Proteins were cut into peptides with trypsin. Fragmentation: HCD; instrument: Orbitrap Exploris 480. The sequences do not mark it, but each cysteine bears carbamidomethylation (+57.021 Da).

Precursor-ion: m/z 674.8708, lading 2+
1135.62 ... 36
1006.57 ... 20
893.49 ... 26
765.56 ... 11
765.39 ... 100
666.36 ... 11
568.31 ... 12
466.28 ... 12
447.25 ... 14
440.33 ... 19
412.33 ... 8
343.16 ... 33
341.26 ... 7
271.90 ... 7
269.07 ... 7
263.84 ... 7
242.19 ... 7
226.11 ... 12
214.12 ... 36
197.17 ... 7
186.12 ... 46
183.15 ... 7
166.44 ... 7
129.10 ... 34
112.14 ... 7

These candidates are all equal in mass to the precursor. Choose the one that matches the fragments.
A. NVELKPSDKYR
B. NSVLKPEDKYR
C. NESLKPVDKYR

Candidate A.

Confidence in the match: 0.99
Peak labels:
186.12 a2
214.12 b2
242.19 int LK
343.16 b3
447.25 y7^2+
466.28 y3
568.31 y9^2+
666.36 prec-NH3^2+
765.39 y6
893.49 y7
1006.57 y8
1135.62 y9